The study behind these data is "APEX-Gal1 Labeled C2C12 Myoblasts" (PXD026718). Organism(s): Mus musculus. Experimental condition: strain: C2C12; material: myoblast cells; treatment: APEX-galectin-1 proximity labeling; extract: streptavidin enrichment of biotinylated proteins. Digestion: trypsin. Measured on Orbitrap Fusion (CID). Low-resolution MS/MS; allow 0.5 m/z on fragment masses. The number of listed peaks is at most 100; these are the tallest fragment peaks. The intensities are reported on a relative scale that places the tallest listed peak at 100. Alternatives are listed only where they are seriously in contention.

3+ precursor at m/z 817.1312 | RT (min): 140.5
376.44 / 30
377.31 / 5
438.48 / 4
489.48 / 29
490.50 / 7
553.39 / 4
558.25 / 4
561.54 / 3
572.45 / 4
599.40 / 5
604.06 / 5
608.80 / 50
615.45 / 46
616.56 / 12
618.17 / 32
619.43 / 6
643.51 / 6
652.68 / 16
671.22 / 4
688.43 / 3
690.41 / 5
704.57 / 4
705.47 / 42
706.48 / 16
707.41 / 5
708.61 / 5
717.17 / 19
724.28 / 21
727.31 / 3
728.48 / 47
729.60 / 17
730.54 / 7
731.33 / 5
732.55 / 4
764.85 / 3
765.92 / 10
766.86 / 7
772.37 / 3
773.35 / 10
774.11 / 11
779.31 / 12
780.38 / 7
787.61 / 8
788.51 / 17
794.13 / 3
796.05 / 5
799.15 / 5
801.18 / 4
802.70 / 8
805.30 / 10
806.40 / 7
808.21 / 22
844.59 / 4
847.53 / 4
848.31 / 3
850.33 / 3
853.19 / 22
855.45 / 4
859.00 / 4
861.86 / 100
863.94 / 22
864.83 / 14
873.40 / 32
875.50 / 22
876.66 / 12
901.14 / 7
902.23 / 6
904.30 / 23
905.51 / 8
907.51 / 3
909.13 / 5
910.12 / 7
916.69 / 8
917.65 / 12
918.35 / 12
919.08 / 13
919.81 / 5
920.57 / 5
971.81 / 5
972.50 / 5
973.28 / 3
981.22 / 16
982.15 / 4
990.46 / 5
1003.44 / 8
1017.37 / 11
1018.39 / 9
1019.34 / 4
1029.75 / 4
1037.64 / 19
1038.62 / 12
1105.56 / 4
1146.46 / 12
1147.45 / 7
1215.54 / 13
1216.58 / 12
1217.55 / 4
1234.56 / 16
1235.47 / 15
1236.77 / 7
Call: LC[Carbamidomethyl]FLDK[TMT6plex]VEPQATISEIK[TMT6plex] (prob. 0.99)
Modifications: carbamidomethylation on C2, a TMT 6/10/11-plex tag on K6 and a TMT 6/10/11-plex tag on K17
Formula: C105[13C]8H187N23[15N]2O32S
Monoisotopic mass: 2448.3704 Da
Mass error: +0.6 ppm
Share of listed intensity explained: 29%
Bond coverage: 8 of 16
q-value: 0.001
Source protein: Very-long-chain enoyl-CoA reductase (Tecr, Q9CY27)
Residues: 17-33
Species: Mus musculus
What each peak is: {"376.44": "y1", "489.48": "y2", "705.47": "y4", "608.80": "y9++", "901.14": "y12++", "1105.56": "b7", "1234.56": "b8", "618.17": "b8++", "765.92": "b11++", "873.40": "b13++", "916.69": "b14++", "981.22": "b15++", "1037.64": "b16++", "377.31": "y1 iso1", "490.50": "y2 iso1", "706.48": "y4 iso1", "1235.47": "b8 iso1"}